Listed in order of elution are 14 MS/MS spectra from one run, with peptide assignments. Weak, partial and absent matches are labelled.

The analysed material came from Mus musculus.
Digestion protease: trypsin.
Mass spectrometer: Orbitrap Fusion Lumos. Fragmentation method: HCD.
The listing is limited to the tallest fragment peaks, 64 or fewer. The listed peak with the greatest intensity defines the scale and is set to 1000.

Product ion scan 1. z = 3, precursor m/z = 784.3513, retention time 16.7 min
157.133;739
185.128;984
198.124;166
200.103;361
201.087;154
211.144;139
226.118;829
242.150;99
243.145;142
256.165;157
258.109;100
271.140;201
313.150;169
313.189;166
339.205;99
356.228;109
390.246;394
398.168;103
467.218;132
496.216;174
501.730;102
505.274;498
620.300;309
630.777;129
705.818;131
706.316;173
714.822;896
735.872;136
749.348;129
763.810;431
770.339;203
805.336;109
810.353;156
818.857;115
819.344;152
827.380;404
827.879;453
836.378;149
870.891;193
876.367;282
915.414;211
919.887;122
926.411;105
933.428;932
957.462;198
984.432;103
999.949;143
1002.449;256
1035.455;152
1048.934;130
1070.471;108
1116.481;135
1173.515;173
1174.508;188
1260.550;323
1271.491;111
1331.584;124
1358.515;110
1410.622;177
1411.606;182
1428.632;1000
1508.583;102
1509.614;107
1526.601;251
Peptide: LAAGAESPQPASGNS(ph)PSEDDRSK
Conf.: 90%
Formula: C91H148N29O42P
Protein's organism: Mus musculus
Peak identities: 1428.632: y14-H3PO4, 185.128: b2, 933.428: y8, 714.822: y14-H3PO4(2+), 226.118: int(PQ), 157.133: a2, 505.274: y4, 827.879: y16-H3PO4(2+) M+1, 763.810: y14(2+), 827.380: y16-H3PO4(2+), 390.246: y3, 200.103: int(AAG), 1260.550: y12-H3PO4, 620.300: y5, 876.367: y16(2+), 1002.449: y9-H3PO4, 1526.601: y14, 915.414: y8-H2O, 271.140: int(AAGA), 870.891: y17-H3PO4(2+), 1174.508: y11-H3PO4 M+1, 1173.515: y11-H3PO4, 313.150: int(SPQ), 198.124: int(PQ-CO), 313.189: b4, 256.165: b3, 201.087: int(AE), 819.344: y7-NH3, 836.378: y7, 467.218: y8(2+), 630.777: y12-H3PO4(2+), 749.348: y6, 1331.584: y13-H3PO4, 919.887: y17(2+), 1271.491: y11, 1358.515: y12, 1070.471: y22-H3PO4(2+), 501.730: y9-H3PO4(2+), 258.109: int(GAE)

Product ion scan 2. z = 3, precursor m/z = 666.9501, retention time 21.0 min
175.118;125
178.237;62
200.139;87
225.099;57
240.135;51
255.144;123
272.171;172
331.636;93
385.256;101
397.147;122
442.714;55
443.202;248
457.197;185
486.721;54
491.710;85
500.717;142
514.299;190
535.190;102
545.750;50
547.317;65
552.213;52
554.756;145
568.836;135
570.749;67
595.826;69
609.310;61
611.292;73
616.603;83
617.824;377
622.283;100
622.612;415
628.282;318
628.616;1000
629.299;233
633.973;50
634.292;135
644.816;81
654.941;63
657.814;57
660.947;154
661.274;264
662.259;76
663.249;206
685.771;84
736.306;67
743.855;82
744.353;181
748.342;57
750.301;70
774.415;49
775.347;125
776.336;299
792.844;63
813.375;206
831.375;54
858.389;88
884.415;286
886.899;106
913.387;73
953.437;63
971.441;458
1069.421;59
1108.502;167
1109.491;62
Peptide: QGGGDHQIHSAS(ph)DDEIPR
Conf.: 95%
Formula: C77H120N27O34P
Peak identities: 971.441: y9-H3PO4, 776.336: b8-NH3, 884.415: y8-H3PO4, 661.274: p-NH3(3+), 663.249: b7-NH3, 813.375: y7-H3PO4, 514.299: y4, 457.197: b9-NH3(2+), 744.353: y6, 272.171: y2, 1108.502: y10-H3PO4, 660.947: p-H2O(3+), 554.756: y10-H3PO4(2+), 500.717: b10-NH3(2+), 634.292: p-H3PO4(3+), 175.118: y1, 775.347: b8-H2O, 255.144: y2-NH3, 397.147: b5-H2O, 886.899: y17-H3PO4(2+), 535.190: b6-NH3, 385.256: y3, 331.636: b7-H2O(2+), 858.389: y16-H3PO4(2+), 743.855: y13-H3PO4(2+), 662.259: b7-H2O, 913.387: b9-NH3, 611.292: y11-H3PO4(2+), 792.844: y13(2+), 1069.421: y9, 225.099: b3-H2O, 442.714: y8-H3PO4(2+), 552.213: b6

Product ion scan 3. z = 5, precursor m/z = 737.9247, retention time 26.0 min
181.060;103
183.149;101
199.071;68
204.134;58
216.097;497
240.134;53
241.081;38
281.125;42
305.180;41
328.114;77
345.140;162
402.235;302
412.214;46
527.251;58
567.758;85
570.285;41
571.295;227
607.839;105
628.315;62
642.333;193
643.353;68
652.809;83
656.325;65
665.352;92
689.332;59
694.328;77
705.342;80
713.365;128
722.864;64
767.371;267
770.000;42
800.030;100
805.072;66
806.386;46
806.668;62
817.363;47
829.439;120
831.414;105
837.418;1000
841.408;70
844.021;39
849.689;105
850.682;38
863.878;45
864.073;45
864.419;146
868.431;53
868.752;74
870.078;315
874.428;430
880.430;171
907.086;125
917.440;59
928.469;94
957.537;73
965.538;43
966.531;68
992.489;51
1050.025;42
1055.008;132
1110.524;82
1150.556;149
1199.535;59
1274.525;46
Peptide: YGLHEHRDGS(ph)PTDRSWGSGGGQEPGGSQAAGGGQPR
Conf.: 55%
Peak identities: 571.295: y6, 642.333: y7, 713.365: y8, 849.689: b23(3+), 928.469: y10, 567.758: b10-H3PO4(2+), 806.668: b22(3+), 570.285: y13(2+)

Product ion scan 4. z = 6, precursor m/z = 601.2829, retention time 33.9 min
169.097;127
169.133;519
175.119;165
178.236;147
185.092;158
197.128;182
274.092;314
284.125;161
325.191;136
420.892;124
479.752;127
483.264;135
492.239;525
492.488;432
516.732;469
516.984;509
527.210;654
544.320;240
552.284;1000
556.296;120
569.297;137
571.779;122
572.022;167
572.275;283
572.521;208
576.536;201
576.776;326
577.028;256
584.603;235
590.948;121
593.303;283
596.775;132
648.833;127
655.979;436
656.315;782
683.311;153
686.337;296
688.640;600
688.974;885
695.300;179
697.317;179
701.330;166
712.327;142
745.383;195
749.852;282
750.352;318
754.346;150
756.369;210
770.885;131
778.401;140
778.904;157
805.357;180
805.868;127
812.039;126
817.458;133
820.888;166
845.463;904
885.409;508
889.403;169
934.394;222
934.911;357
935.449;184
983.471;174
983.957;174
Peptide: ASAPRPPPAPADGADPAPVEESEARPDGEGS(ph)PSKGR
Conf.: 85%
Formula: C147H233N46O58P
Protein's organism: Mus musculus
Peak identities: 845.463: b9, 688.974: y19(3+) M+1, 527.210: int(PADGAD), 688.640: y19(3+), 885.409: y17-H3PO4(2+), 686.337: b15(2+), 593.303: b13(2+), 544.320: y5, 934.394: y17(2+), 756.369: y15-H3PO4(2+), 805.357: y15(2+), 697.317: y13(2+), 983.471: y19-H3PO4(2+), 820.888: y16-H3PO4(2+), 175.119: y1, 284.125: int(PAD), 483.264: b5

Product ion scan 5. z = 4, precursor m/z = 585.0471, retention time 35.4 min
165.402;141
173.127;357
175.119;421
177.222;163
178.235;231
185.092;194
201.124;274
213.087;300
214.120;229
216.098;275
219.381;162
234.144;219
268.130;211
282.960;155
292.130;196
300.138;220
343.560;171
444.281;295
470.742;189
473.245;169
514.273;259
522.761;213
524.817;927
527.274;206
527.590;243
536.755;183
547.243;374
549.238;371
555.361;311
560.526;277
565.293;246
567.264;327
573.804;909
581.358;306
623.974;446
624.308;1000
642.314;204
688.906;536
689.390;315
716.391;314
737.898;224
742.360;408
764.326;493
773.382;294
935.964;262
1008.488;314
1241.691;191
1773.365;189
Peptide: YQQETNVSQLPGRPKS(ph)PLSK
Conf.: 90%
Formula: C98H162N29O35P
Protein's organism: Mus musculus
Peak identities: 524.817: y10-H3PO4(2+), 573.804: y10(2+), 688.906: y13-H3PO4(2+), 764.326: b6, 742.360: b13-H2O(2+), 549.238: b4, 581.358: y11-H3PO4(2+), 444.281: y4, 565.293: y10-NH3(2+), 737.898: y13(2+), 234.144: y2, 292.130: b2, 1241.691: y11-H2O

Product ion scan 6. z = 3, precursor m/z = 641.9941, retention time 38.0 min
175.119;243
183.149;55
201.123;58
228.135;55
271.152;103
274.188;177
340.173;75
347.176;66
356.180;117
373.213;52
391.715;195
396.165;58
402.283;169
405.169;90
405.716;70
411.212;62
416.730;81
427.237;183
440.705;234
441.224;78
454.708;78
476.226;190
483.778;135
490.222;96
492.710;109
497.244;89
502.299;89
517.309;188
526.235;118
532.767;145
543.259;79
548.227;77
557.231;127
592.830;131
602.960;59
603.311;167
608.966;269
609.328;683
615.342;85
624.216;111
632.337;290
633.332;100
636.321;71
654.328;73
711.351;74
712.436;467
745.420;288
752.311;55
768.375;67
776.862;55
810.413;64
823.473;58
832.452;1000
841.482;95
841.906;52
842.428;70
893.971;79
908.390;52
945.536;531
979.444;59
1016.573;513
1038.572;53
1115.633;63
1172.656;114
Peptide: M(ox)KSVGILSPSYT(ph)LLYR
Conf.: 35%
Other candidates: M(ox)KSVGILSPSY(ph)TLLYR, probability 30%; M(ox)KSVGILSPS(ph)YTLLYR, probability 10%; M(ox)KSVGILSPSYTLLY(ph)R, probability 5%
Same sequence; the site is what is uncertain.
Protein's organism: Mus musculus
Peak identities under the best match: 832.452: b8, 609.328: p-H3PO4(3+), 632.337: b6, 745.420: b7, 175.119: y1, 416.730: b8(2+), 454.708: y6(2+), 373.213: b7(2+)

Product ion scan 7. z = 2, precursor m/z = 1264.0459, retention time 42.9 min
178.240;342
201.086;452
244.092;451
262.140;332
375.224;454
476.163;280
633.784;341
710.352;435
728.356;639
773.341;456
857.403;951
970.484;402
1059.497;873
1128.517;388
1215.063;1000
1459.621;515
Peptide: GDAAGDKLELSEDS(ph)PNSEQELDK
Conf.: 85%
Formula: C99H160N27O48P
Peak identities: 1215.063: p-H3PO4(2+), 857.403: b9, 1059.497: y9, 728.356: b8, 1459.621: y13-H3PO4, 375.224: y3, 244.092: b3, 710.352: b8-H2O, 970.484: b10, 1128.517: y10-H3PO4, 262.140: y2

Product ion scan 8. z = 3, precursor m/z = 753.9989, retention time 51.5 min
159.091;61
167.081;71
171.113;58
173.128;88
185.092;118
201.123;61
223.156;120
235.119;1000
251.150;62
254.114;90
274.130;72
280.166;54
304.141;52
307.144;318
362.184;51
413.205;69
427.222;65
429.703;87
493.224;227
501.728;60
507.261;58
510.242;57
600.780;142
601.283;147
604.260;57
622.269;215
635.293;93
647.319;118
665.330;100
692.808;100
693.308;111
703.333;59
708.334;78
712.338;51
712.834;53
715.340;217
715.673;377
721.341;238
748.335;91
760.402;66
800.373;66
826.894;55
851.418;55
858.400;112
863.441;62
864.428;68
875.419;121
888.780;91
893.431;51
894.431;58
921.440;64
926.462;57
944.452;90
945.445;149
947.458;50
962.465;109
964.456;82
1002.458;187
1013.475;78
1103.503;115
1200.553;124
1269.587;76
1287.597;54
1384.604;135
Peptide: HPSIETLDS(ph)PTGSHVEWC(cam)K
Conf.: 99%
Formula: C94H143N26O35PS
Protein's organism: Mus musculus
Peak identities: 235.119: b2, 307.144: y2, 721.341: y5, 493.224: y3, 622.269: y4, 1002.458: y8, 945.445: y7, 601.283: y10(2+) M+1, 600.780: y10(2+), 1384.604: b13-H2O, 1200.553: y10, 875.419: b8-H2O, 647.319: b6-H2O, 185.092: int(PS), 1103.503: y9, 858.400: y6, 693.308: y12-H3PO4(2+) M+1, 962.465: b9-H3PO4, 665.330: b6, 692.808: y12-H3PO4(2+), 635.293: y11-H3PO4(2+), 748.335: p-NH3(3+), 173.128: int(SI-CO), 429.703: y6(2+), 964.456: y17-H3PO4(2+), 1269.587: y11-H3PO4, 167.081: int(PS-H2O), 760.402: b7-H2O, 427.222: int(PSIE), 159.091: immonium W, 201.123: int(SI), 501.728: y8(2+), 703.333: y5-H2O, 894.431: b8 M+1, 604.260: y4-H2O, 304.141: b3-H2O, 893.431: b8

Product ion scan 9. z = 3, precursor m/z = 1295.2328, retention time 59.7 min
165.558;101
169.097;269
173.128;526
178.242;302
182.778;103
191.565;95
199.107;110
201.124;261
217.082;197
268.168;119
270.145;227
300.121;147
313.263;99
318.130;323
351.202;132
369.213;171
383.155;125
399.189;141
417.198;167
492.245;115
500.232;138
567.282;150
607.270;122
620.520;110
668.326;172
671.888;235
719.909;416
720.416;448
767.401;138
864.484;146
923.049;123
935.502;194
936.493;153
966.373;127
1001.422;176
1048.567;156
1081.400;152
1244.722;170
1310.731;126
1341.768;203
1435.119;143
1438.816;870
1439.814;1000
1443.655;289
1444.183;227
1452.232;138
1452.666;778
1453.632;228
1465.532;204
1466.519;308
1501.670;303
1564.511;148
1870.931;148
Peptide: TVSET(ph)PAVPPVS(ph)EDEDDDDDATPPPVIAPRPEHTK
Conf.: 40%
Other candidates: TVSET(ph)PAVPPVSEDEDDDDDAT(ph)PPPVIAPRPEHTK, probability 15%; TVS(ph)ETPAVPPVS(ph)EDEDDDDDATPPPVIAPRPEHTK, probability 15%; TVSETPAVPPVS(ph)EDEDDDDDAT(ph)PPPVIAPRPEHTK, probability 10%
Same sequence; the site is what is uncertain.
Peak identities under the best match: 1439.814: y13 M+1, 1438.816: y13, 173.128: a2, 720.416: y13(2+) M+1, 719.909: y13(2+), 1501.670: y27-NH3(2+), 201.124: b2, 270.145: b3-H2O, 1341.768: y12, 935.502: y8, 668.326: b7-H3PO4, 1244.722: y11, 417.198: b4, 864.484: y7, 399.189: b4-H2O, 767.401: y6, 500.232: b5-H3PO4, 268.168: int(PAV)

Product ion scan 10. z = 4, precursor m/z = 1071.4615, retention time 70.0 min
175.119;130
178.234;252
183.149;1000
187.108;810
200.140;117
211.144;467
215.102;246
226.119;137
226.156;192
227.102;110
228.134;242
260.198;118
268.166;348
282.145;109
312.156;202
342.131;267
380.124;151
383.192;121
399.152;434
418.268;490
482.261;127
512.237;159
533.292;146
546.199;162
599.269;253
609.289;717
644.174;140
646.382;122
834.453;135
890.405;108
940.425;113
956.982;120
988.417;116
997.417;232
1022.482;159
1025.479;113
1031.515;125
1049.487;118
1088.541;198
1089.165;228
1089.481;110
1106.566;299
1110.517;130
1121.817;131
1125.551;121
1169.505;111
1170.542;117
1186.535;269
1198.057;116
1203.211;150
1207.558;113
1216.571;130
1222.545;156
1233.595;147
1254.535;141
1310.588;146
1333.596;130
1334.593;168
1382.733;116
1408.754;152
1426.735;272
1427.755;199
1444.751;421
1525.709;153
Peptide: DVPLGPEDPKEEDGSFDYS(ph)DEDNKPLQGS(ph)QTSLDGTIK
Conf.: 35%
Other candidates: DVPLGPEDPKEEDGS(ph)FDYSDEDNKPLQGS(ph)QTSLDGTIK, probability 25%; DVPLGPEDPKEEDGSFDY(ph)SDEDNKPLQGS(ph)QTSLDGTIK, probability 15%
Same sequence; the site is what is uncertain.
Peak identities under the best match: 187.108: a2, 609.289: int(PLGPED), 418.268: y4, 399.152: int(GPED), 268.166: int(PLG), 1426.735: y14-H3PO4, 1186.535: y11, 342.131: int(PED), 599.269: int(PKEED), 215.102: b2, 312.156: b3, 1088.541: y11-H3PO4, 533.292: y5, 1310.588: y23-H3PO4(2+), 834.453: y8, 1121.817: y29(3+), 482.261: b5, 1031.515: b10-NH3, 646.382: y6, 956.982: y18-H3PO4(2+), 260.198: y2, 1169.505: y11-NH3

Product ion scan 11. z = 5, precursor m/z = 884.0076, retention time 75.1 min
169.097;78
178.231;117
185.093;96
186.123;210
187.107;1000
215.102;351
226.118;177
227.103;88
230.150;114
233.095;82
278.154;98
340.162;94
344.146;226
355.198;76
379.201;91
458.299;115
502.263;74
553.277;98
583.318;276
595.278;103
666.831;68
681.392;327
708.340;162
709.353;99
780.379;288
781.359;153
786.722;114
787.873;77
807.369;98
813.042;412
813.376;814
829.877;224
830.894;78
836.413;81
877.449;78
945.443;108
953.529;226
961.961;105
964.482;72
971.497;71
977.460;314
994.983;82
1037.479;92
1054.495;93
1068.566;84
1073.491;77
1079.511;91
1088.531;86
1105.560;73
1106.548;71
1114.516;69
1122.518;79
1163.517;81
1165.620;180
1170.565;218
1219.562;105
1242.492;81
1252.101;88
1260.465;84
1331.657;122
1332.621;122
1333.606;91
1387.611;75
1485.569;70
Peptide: DVEMGNS(ph)VIEENEMKKPYQLIAQDNEPEKPVADSETKM
Conf.: 55%
Other candidates: DVEMGNSVIEENEMKKPY(ph)QLIAQDNEPEKPVADSETKM, probability 35%
Same sequence; the site is what is uncertain.
Protein's organism: Mus musculus
Peak identities under the best match: 187.107: a2, 215.102: b2, 977.460: y9, 344.146: b3, 1331.657: y12, 595.278: y5, 553.277: y10(2+), 278.154: y2, 379.201: y3, 1252.101: y22(2+), 1088.531: y10-NH3, 787.873: y14(2+), 355.198: int(PEK), 502.263: int(PYQL), 1105.560: y10

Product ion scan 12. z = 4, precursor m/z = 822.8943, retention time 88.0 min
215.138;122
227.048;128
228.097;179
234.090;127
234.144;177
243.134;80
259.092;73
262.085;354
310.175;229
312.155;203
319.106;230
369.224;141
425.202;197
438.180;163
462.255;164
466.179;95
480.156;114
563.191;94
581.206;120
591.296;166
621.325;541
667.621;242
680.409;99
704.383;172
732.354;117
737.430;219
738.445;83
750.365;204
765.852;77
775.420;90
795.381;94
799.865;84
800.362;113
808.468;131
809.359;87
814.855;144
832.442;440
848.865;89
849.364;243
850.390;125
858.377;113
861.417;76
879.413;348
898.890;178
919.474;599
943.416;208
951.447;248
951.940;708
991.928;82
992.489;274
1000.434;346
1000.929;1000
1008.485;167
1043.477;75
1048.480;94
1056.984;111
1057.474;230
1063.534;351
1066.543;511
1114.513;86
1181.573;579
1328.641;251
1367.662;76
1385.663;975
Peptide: VTQREHS(ph)NEHVTESVADLLALEEPVDYK
Conf.: 30%
Other candidates: VTQREHSNEHVTES(ph)VADLLALEEPVDYK, probability 20%; VT(ph)QREHSNEHVTESVADLLALEEPVDYK, probability 20%; VTQREHSNEHVT(ph)ESVADLLALEEPVDYK, probability 15%
Same sequence; the site is what is uncertain.
Protein's organism: Mus musculus
Peak identities under the best match: 621.325: y5, 1063.534: y9, 879.413: y7, 1000.434: b17(2+), 992.489: y8, 951.447: b17-H3PO4(2+), 849.364: b14-NH3(2+), 310.175: y2, 750.365: y6, 312.155: b3-NH3, 425.202: y3, 898.890: b15-NH3(2+), 234.144: b4-H2O(2+), 732.354: y6-H2O, 1056.984: b18(2+), 848.865: b14-H2O(2+), 991.928: b17-NH3(2+)
Likely interfering peptide: TC(cam)GFDFSGALEDISK (2+), giving 262.085: b2, 319.106: b3, 462.255: y4, 466.179: b4, 581.206: b5, 591.296: y5, 704.383: y6, 775.420: y7, 832.442: y8, 919.474: y9, 1066.543: y10, 1181.573: y11, 1328.641: y12, 1385.663: y13

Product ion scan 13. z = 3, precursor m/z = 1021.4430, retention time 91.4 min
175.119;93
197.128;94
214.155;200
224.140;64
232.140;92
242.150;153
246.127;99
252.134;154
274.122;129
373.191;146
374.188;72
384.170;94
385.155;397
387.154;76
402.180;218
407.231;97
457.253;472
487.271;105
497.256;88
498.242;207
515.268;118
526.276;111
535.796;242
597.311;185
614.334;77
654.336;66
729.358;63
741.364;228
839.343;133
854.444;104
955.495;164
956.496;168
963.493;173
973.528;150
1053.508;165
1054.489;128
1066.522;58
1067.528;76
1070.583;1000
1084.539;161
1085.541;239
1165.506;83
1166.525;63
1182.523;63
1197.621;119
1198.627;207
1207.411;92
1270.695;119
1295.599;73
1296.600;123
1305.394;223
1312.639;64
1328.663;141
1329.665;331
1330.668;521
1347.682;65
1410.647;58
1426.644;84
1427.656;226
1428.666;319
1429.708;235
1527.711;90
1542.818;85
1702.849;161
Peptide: FGQS(ph)PSC(cam)AC(cam)DDPATAFSLPPEVATSTLR
Conf.: 55%
Other candidates: FGQSPS(ph)C(cam)AC(cam)DDPATAFSLPPEVATSTLR, probability 5%
Same sequence; the site is what is uncertain.
Peak identities under the best match: 1070.583: y10, 535.796: y10(2+), 1305.394: b11, 402.180: b4-H3PO4, 956.496: y9-NH3, 973.528: y9, 1270.695: y12, 487.271: y9(2+), 175.119: y1, 1207.411: b11-H3PO4

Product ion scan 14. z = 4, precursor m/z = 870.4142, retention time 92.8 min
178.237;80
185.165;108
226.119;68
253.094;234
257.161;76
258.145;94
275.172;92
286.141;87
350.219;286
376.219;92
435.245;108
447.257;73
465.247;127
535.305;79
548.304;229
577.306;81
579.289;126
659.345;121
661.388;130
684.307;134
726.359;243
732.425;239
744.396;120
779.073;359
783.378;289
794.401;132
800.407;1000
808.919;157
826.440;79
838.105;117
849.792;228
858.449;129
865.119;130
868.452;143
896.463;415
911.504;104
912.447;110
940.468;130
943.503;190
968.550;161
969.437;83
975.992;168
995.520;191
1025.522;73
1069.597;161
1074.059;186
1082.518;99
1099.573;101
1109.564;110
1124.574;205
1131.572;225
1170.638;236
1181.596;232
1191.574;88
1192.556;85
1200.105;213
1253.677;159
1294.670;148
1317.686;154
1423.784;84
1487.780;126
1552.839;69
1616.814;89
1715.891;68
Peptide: VIHDNFGIVEGLM(ox)TM(ox)VHAITATQETVNGPS(ph)GK
Conf.: 40%
Other candidates: VIHDNFGIVEGLM(ox)TM(ox)VHAITATQET(ph)VNGPSGK, probability 20%; VIHDNFGIVEGLM(ox)TM(ox)VHAIT(ph)ATQETVNGPSGK, probability 10%; VIHDNFGIVEGLM(ox)TM(ox)VHAITAT(ph)QETVNGPSGK, probability 10%
Same sequence; the site is what is uncertain.
Protein's organism: Mus musculus
Peak identities under the best match: 896.463: b8, 783.378: b7, 350.219: b3, 726.359: b6, 1181.596: b11, 1124.574: b10, 1294.670: b12, 465.247: b4, 579.289: b5, 185.165: a2, 286.141: int(VEG)